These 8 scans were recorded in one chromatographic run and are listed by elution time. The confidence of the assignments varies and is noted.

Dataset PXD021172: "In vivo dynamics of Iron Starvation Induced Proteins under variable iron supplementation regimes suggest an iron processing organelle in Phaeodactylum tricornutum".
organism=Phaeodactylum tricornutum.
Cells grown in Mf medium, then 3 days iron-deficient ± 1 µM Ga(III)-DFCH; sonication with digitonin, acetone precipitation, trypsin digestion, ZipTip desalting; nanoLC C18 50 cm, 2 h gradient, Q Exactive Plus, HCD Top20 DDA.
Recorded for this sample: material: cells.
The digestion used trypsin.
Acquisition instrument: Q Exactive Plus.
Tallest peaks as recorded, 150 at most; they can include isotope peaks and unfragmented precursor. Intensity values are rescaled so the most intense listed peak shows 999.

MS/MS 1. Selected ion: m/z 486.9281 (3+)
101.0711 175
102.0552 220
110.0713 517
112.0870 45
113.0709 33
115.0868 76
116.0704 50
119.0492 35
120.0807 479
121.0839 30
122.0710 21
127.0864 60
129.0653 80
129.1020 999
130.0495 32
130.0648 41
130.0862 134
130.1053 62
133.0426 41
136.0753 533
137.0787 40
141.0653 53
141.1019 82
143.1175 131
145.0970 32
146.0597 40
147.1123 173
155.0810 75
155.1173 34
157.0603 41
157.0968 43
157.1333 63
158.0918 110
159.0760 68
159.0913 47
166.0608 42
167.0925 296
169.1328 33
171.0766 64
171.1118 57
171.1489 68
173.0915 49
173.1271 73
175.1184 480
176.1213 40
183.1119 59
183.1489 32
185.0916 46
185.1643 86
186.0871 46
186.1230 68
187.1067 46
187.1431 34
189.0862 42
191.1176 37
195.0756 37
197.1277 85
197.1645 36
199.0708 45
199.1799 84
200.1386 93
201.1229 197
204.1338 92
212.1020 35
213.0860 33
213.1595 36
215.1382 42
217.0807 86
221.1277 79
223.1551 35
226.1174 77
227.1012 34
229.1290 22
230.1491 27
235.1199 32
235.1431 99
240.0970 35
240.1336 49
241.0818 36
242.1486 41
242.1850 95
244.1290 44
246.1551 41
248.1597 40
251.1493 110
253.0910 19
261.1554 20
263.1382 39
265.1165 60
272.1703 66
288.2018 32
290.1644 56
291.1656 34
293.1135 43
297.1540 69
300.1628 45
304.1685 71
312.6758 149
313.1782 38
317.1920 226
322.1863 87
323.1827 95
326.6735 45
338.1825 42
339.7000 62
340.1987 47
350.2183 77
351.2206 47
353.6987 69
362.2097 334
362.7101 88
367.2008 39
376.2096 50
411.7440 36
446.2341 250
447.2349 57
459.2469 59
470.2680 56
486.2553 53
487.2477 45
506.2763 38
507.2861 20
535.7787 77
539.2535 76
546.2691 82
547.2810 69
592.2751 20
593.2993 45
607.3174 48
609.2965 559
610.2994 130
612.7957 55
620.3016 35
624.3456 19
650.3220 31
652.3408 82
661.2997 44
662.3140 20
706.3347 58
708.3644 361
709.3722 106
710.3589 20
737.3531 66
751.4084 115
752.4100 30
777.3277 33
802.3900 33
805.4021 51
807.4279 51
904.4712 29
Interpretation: H(cam)KSELVVYEAAR [possible] or (cam)-HKSELVVYEAAR [unlikely] or HK(cam)SELVVYEAAR [unlikely]
The peaks do not settle the modification site.
Precursor neutral mass: 1457.762 Da
What each peak is (top candidate):
609.30 → y5
136.08 → Imm-Y
110.07 → Imm-H
175.12 → y1
708.36 → y6
167.09 → a1
446.23 → y4
317.19 → y3
102.06 → Imm-E
610.30 → y5 isotope
751.41 → b6
158.09 → y1-NH3
709.37 → y6 isotope
323.18 → b2
652.34 → b5
539.25 → b4
447.23 → y4 isotope
807.43 → y7
376.21 → b6 2+
607.32 → b10 2+
300.16 → y3-NH3
326.67 → b5 2+
112.09 → Imm-R-NH3
246.16 → y2
137.08 → Imm-Y isotope
176.12 → y1 isotope
367.20 → b6-H2O 2+
752.41 → b6 isotope
229.13 → y2-NH3
592.28 → y5-NH3
624.35 → a5

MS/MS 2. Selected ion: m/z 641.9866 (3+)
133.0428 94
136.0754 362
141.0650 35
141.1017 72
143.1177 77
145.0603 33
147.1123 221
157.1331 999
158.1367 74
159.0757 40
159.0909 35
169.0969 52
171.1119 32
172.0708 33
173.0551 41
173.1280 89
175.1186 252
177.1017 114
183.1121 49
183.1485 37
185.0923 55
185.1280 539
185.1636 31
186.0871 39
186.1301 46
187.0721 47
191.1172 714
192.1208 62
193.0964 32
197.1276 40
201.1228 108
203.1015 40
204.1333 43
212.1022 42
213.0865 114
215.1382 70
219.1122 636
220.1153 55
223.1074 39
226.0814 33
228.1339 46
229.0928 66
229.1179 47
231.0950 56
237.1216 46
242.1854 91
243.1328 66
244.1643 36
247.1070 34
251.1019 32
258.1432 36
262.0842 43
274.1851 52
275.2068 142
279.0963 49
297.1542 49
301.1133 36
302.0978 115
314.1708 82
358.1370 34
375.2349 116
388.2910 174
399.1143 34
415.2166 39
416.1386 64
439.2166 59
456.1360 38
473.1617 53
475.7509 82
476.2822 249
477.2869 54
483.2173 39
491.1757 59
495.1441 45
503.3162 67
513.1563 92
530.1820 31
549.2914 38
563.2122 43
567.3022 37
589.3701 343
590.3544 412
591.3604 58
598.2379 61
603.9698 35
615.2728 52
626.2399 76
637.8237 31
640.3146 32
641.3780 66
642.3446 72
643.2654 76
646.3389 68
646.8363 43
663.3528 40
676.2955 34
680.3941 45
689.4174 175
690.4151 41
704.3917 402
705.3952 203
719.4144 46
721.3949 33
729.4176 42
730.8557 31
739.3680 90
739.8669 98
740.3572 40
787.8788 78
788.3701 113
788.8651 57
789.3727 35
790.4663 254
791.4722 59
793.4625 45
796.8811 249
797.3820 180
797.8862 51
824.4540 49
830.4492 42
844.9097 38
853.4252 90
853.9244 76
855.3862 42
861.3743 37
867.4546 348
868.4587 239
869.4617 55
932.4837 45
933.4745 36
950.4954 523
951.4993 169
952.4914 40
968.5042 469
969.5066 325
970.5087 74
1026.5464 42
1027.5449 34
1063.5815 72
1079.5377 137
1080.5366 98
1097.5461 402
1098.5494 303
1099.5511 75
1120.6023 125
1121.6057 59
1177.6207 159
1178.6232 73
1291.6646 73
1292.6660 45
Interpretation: FAIN(deam)GENGGIC(cam)TVSDLKK [confident]
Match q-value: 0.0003
Protein match: AAA+ ATPase domain-containing protein (PHATRDRAFT_42728, B7FPB9)
Species: Phaeodactylum tricornutum
Precursor neutral mass: 1922.938 Da
What each peak is:
191.12 → a2
219.11 → b2
950.50 → y8
590.35 → y5
790.47 → y7
796.88 → y15 2+
147.11 → y1
797.38 → y15 2+ isotope
689.42 → y6
388.29 → y3
951.50 → y8 isotope
1177.62 → y11
275.21 → y2
1120.60 → y10
302.10 → N(deam)GE internal
788.37 → y15-NH3 2+
739.87 → y14 2+ isotope
133.04 → Imm-C(cam)
853.43 → y16 2+
739.37 → y14 2+
475.75 → y8 2+
787.88 → y15-H2O 2+
853.92 → y16 2+ isotope
1178.62 → y11 isotope
1291.66 → y12
1063.58 → y9
646.34 → y12 2+
503.32 → y4
229.09 → NGG internal
416.14 → N(deam)GEN internal
192.12 → a2 isotope
791.47 → y7 isotope
1121.61 → y10 isotope
591.36 → y5 isotope
788.87 → y15-NH3 2+ isotope
220.12 → b2 isotope
615.27 → b6-H2O
797.89 → y15 2+ 2nd isotope
228.13 → GGI internal
932.48 → y8-H2O
1292.67 → y12 isotope
646.84 → y12 2+ isotope
690.42 → y6 isotope
415.22 → VSDL internal
844.91 → y16-NH3 2+
861.37 → b9
933.47 → y8-NH3
301.11 → GEN internal
789.37 → y15-NH3 2+ 2nd isotope
358.14 → GENG internal
730.86 → y14-NH3 2+
637.82 → y12-NH3 2+

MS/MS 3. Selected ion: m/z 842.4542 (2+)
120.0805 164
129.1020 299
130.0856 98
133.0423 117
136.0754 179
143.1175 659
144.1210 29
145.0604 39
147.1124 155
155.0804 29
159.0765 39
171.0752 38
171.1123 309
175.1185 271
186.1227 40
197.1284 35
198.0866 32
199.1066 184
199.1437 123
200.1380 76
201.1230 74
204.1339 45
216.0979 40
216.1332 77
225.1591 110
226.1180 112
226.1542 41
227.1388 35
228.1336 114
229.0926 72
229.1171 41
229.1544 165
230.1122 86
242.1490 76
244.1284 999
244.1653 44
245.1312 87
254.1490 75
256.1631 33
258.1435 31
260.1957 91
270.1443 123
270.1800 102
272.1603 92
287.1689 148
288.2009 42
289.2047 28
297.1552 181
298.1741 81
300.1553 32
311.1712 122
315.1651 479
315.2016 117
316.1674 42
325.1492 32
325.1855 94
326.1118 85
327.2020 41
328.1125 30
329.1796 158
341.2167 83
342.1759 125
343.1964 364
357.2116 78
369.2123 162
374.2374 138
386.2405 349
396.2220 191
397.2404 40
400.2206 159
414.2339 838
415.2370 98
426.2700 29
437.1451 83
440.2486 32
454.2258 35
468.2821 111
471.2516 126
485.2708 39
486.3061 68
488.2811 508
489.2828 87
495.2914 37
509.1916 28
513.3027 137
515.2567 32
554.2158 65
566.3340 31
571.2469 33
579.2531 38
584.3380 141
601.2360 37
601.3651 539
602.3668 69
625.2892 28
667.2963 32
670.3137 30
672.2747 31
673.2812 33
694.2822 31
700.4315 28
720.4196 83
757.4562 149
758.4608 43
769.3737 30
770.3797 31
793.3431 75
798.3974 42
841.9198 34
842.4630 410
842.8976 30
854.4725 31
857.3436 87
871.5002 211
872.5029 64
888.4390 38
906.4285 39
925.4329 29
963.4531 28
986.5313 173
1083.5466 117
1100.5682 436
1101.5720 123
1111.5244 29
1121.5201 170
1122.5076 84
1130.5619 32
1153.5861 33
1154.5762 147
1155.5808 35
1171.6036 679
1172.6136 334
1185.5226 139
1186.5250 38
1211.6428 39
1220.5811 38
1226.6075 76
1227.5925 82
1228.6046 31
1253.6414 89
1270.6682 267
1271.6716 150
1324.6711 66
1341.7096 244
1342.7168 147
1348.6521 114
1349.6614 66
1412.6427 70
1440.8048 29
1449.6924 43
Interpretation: no confident match
Precursor neutral mass: 1682.894 Da

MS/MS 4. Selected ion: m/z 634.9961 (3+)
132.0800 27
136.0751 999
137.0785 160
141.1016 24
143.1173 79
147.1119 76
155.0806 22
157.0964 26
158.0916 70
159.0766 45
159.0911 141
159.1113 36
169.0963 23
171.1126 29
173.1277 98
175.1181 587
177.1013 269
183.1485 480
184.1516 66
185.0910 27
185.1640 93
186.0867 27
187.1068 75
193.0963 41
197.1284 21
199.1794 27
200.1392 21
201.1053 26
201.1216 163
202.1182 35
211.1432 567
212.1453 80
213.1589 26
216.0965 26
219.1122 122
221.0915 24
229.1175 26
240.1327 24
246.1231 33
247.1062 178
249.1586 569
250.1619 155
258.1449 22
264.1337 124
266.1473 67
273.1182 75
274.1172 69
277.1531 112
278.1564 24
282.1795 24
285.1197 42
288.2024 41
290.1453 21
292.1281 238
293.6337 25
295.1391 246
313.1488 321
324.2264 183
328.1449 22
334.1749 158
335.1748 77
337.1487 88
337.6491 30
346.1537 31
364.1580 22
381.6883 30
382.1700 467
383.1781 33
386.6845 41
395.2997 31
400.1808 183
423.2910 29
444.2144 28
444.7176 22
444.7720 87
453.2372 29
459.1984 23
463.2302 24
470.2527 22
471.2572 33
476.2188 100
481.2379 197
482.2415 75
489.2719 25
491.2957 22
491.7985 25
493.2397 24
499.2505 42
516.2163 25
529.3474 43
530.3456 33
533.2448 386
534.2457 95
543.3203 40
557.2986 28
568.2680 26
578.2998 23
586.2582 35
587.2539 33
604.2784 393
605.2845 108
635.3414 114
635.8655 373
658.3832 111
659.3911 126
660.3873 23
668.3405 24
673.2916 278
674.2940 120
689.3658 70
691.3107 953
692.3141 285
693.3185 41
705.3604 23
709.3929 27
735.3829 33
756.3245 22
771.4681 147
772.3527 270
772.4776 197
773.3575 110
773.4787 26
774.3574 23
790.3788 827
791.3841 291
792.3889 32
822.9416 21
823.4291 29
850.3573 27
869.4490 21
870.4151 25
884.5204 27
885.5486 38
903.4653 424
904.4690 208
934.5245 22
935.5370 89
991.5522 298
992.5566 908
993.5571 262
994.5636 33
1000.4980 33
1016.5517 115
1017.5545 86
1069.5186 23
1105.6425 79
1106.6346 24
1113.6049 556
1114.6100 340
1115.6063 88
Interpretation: (cam)-FSPSQSVPLIVSAGWDR [likely]
Precursor neutral mass: 1901.966 Da
What each peak is:
691.31 → b6
790.38 → b7
175.12 → y1
211.14 → PL internal
1113.60 → b10
183.15 → PL-CO internal
903.47 → y8
604.28 → b5
533.24 → y4
1114.61 → b10 isotope
313.15 → PSQ internal
791.38 → b7 isotope
692.31 → b6 isotope
673.29 → b6-H2O
772.35 → b7-H2O
177.10 → a1
295.14 → PSQ-H2O internal
292.13 → b2
904.47 → y8 isotope
324.23 → PLI internal
400.18 → SPSQ internal
159.09 → Imm-W
264.13 → a2
674.29 → b6-H2O isotope
1016.55 → y9
773.36 → b7-H2O isotope
605.28 → b5 isotope
476.22 → b4
534.25 → y4 isotope
185.16 → IV-CO internal
1115.61 → b10 2nd isotope
1017.55 → y9 isotope
212.15 → PL internal isotope
273.12 → y2-NH3
187.11 → SV internal
158.09 → y1-NH3
274.12 → b2-H2O
184.15 → PL-CO internal isotope
159.08 → SA internal
499.25 → PSQSV internal
693.32 → b6 2nd isotope
386.68 → y7-H2O 2+
159.11 → SV-CO internal
586.26 → b5-H2O
587.25 → b5-NH3
1000.50 → b9
792.39 → b7 2nd isotope
557.30 → y10 2+
185.09 → SP internal
216.10 → SQ internal
157.10 → SP-CO internal
213.16 → IV internal
516.22 → y4-NH3
870.42 → b8-NH3
240.13 → VSA-H2O internal
459.20 → y3-NH3
774.36 → b7-H2O 2nd isotope
169.10 → SV-H2O internal
258.14 → VSA internal
290.15 → y2
197.13 → VP internal

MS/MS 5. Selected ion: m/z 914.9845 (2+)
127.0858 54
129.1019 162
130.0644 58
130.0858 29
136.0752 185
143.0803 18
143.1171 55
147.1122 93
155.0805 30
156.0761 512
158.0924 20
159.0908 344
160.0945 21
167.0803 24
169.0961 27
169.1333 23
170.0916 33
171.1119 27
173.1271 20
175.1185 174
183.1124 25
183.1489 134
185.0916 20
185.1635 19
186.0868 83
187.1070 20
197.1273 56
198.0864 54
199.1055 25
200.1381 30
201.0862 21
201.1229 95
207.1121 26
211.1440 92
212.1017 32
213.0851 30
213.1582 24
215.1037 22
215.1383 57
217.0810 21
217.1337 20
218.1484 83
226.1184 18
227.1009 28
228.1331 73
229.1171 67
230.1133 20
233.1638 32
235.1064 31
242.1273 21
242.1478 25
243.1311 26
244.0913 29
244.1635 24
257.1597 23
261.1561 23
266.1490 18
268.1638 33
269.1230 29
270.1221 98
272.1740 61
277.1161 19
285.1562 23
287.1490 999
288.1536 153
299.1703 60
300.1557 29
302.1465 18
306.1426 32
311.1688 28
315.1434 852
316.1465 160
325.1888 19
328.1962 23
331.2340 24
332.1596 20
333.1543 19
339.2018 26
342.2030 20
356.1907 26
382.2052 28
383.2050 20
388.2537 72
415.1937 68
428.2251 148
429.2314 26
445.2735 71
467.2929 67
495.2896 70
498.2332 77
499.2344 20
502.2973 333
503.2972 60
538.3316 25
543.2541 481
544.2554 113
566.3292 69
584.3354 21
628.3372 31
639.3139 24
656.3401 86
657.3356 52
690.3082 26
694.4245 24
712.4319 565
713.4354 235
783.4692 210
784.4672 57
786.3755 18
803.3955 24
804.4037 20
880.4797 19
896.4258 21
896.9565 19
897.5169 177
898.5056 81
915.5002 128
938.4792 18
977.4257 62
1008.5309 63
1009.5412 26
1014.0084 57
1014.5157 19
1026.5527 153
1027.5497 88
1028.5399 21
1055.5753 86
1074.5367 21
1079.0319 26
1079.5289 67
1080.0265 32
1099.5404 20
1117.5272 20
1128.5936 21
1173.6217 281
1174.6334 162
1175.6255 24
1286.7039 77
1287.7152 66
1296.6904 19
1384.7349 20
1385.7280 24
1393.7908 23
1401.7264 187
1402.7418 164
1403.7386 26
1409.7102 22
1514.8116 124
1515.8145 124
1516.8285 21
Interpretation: (cam)-AWIDLFENAPIGGGLAK [likely]
Precursor neutral mass: 1827.954 Da
What each peak is:
287.15 → a2
315.14 → b2
712.43 → y8
543.25 → b4
159.09 → Imm-W
502.30 → y6
1173.62 → y12
713.44 → y8 isotope
783.47 → y9
1401.73 → y14
897.52 → y10
1402.74 → y14 isotope
1174.63 → y12 isotope
129.10 → y1-H2O
316.15 → b2 isotope
288.15 → a2 isotope
1026.55 → y11
428.23 → b3
183.15 → PI-CO internal
1515.81 → y15 isotope
1514.81 → y15
544.26 → b4 isotope
201.12 → y2-NH3
147.11 → y1
211.14 → PI internal
1027.55 → y11 isotope
656.34 → b5
218.15 → y2
186.09 → NA internal
1286.70 → y13
228.13 → IGG internal
388.25 → y4
445.27 → y5
495.29 → PIGGGL internal
415.19 → WID internal
229.12 → ID internal
1287.72 → y13 isotope
1008.53 → y11-H2O
503.30 → y6 isotope
299.17 → GGLA internal
784.47 → y9 isotope
143.12 → IG-CO internal
268.16 → PIG internal
233.16 → LF-CO internal
200.14 → y2-H2O
130.09 → y1-NH3
244.09 → EN internal
382.21 → PIGGG internal
171.11 → IG internal
169.10 → AP internal
1009.54 → y11-H2O isotope
1403.74 → y14 2nd isotope
339.20 → APIG internal
429.23 → b3 isotope
242.15 → GLA internal
803.40 → b6
331.23 → y3
261.16 → LF internal
285.16 → IGGG internal
160.09 → Imm-W isotope
1516.83 → y15 2nd isotope
804.40 → b6 isotope
1117.53 → b9
342.20 → IDL internal
158.09 → NA-CO internal
880.48 → y10-NH3
277.12 → FE internal

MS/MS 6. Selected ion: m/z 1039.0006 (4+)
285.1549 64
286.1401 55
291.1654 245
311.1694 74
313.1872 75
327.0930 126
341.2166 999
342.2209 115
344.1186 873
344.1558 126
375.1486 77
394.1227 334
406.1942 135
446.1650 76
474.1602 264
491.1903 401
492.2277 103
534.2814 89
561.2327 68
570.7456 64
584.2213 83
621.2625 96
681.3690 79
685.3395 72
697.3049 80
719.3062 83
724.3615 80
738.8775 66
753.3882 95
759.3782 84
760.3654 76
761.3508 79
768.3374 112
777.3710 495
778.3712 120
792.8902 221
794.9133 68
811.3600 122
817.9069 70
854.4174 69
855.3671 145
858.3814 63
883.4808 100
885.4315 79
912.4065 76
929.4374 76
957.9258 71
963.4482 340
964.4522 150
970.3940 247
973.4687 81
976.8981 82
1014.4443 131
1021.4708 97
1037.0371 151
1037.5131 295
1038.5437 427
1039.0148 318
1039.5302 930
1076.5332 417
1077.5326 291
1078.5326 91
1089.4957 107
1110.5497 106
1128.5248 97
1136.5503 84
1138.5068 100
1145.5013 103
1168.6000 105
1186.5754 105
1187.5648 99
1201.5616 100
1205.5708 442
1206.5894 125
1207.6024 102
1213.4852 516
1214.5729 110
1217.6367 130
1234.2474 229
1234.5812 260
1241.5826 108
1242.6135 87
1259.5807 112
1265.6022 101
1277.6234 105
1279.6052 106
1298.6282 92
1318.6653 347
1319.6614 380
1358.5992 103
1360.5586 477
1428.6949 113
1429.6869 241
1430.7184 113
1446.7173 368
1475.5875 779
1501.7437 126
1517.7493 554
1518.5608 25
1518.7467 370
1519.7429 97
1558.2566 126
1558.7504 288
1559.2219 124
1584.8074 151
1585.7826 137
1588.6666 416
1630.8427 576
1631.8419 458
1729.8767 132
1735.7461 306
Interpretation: LLN(deam)LGC(cam)ATGHPSFVMSC(cam)SFTNQVLAQLELWNEKDSGK [possible] or LLNLGC(cam)ATGHPSFVMSC(cam)SFTNQVLAQLELWNEKDSGK via the M+1 peak [unlikely] or LLNLGC(cam)ATGHPSFVMSC(cam)SFTN(deam)QVLAQLELWNEKDSGK [unlikely]
A deamidated peptide is hard to tell from a heavier isotope of the unmodified one.
Protein match: Adenosylhomocysteinase (PHATRDRAFT_18319, B7FT14)
Species: Phaeodactylum tricornutum
Precursor neutral mass: 4151.973 Da
What each peak is (top candidate):
341.22 → QVL internal
1630.84 → y14
1517.75 → y13
777.37 → y7
1631.84 → y14 isotope
1205.57 → y10
1076.53 → y9
1319.66 → y11 isotope
1518.75 → y13 isotope
1446.72 → y12
1318.67 → y11
963.45 → y8
1077.53 → y9 isotope
1558.75 → y27 2+ isotope
291.17 → y3
1429.69 → y12-NH3
1037.04 → y18 2+
964.45 → y8 isotope
406.19 → y4
1729.88 → y15
344.16 → TNQ internal
1558.26 → y27 2+
778.37 → y7 isotope
342.22 → QVL internal isotope
1428.69 → y12-H2O
1214.57 → y32 3+
1110.55 → y19 2+
1277.62 → y22 2+
1021.47 → b10-NH3
1519.74 → y13 2nd isotope
1078.53 → y9 2nd isotope
534.28 → y5
759.38 → y13 2+
313.19 → LAQ internal
685.34 → b13 2+
286.14 → N(deam)LG internal

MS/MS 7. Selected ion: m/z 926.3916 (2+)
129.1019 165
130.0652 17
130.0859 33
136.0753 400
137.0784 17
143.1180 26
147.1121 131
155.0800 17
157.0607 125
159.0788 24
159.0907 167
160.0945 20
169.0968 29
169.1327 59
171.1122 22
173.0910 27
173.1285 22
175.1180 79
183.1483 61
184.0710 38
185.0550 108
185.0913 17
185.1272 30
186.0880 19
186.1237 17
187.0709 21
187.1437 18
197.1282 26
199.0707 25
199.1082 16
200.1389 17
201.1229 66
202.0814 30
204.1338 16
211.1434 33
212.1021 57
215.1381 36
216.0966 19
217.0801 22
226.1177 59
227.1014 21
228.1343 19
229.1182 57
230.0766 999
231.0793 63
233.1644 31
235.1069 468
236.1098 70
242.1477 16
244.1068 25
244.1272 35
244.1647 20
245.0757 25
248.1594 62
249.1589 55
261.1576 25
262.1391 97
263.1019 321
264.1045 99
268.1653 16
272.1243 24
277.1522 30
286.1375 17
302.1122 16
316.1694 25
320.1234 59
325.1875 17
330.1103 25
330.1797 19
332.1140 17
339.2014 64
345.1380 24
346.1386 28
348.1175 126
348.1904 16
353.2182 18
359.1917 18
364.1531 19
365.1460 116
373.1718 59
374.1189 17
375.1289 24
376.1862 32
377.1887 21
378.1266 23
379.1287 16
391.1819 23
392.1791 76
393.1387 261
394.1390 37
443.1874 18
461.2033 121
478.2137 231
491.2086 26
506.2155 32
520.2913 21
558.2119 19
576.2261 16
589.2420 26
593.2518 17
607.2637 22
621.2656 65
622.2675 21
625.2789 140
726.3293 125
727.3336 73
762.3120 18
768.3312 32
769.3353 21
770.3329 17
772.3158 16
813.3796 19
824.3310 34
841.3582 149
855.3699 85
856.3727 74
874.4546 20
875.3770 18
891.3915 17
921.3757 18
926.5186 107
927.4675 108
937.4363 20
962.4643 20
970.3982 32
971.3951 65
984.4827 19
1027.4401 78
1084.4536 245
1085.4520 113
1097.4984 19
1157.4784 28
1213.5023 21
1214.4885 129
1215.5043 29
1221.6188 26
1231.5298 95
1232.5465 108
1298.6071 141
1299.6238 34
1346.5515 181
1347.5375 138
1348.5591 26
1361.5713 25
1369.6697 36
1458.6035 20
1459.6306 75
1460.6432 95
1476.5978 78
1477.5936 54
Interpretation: N(deam)NYLDFGWDTFSEDK [possible] or NN(deam)YLDFGWDTFSEDK [possible]
The peaks do not settle the modification site.
Precursor neutral mass: 1850.769 Da
What each peak is (top candidate):
230.08 → b2
235.11 → FS internal
136.08 → Imm-Y
263.10 → DF internal
393.14 → b3
1084.45 → y9
478.21 → y4
1346.55 → y11
159.09 → Imm-W
129.10 → y1-H2O
841.36 → y7
625.28 → y5
147.11 → y1
1214.49 → y10-NH3
726.33 → y6
365.15 → a3
1085.45 → y9 isotope
264.10 → DF internal isotope
262.14 → y2
1460.64 → y12 isotope
1231.53 → y10
1027.44 → y8
392.18 → YLD internal
1459.63 → y12
727.33 → y6 isotope
236.11 → FS internal isotope
201.12 → LD-CO internal
231.08 → b2 isotope
320.12 → DFG internal
373.17 → y3-H2O
229.12 → LD internal
249.16 → YL-CO internal
394.14 → b3 isotope
244.13 → y2-H2O
824.33 → y7-NH3
130.09 → y1-NH3
376.19 → LDF internal
506.22 → b4
768.33 → b6
202.08 → a2
277.15 → YL internal
199.07 → DT-H2O internal
245.08 → ED internal
244.11 → GW internal
375.13 → b3-H2O
391.18 → y3
217.08 → DT internal
607.26 → y5-H2O
769.34 → b6 isotope
1213.50 → y10-H2O
160.09 → Imm-W isotope
770.33 → b6 2nd isotope
137.08 → Imm-Y isotope
302.11 → WD internal

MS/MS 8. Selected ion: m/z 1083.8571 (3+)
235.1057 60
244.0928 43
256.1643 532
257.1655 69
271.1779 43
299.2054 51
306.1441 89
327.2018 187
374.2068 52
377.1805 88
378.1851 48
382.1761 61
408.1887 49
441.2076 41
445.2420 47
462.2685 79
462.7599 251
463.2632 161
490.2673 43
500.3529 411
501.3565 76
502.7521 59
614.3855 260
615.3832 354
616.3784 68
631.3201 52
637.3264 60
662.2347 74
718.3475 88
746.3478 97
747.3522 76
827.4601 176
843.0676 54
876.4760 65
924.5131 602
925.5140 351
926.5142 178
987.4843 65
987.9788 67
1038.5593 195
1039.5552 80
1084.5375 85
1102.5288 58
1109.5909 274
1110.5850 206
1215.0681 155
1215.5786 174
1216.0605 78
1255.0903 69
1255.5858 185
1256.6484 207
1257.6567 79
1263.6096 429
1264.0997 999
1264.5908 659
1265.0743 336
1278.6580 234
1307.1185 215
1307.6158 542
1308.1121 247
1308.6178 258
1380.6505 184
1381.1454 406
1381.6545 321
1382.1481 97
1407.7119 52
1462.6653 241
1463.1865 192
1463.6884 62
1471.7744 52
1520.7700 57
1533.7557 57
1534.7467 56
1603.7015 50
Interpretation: ALAAYFSPPEGGDFGTLNYFANPPDDLVLR and a sodium ion in place of a proton (+21.982 Da), position not fixed by the fragments [probable]
Protein match: Uncharacterized protein (PHATR_46929, B5Y488)
Species: Phaeodactylum tricornutum
Precursor neutral mass: 3248.549 Da
What each peak is:
924.51 → y8
1307.62 → y24 2+ isotope
256.16 → b3
1263.61 → y23 2+
500.35 → y4
1381.15 → y25 2+ isotope
615.38 → y5
925.51 → y8 isotope
1381.65 → y25 2+ 2nd isotope
1109.59 → y10
1308.62 → y24 2+ 3rd isotope
462.76 → y8 2+
1308.11 → y24 2+ 2nd isotope
1307.12 → y24 2+
1256.65 → y11
1110.59 → y10 isotope
1038.56 → y9
327.20 → b4
1255.59 → y23-NH3 2+ isotope
1380.65 → y25 2+
926.51 → y8 2nd isotope
827.46 → y7
1215.58 → y22 2+ isotope
463.26 → y8 2+ isotope
1215.07 → y22 2+
1382.15 → y25 2+ 3rd isotope
306.14 → AAY internal
1039.56 → y9 isotope
462.27 → a5
1257.66 → y11 isotope
501.36 → y4 isotope
1255.09 → y23-NH3 2+
257.17 → b3 isotope
382.18 → AYF internal
235.11 → AY internal
637.33 → b6
1533.76 → y13
1534.75 → y13 isotope
299.21 → a4
1603.70 → b16
271.18 → y2-NH3
490.27 → b5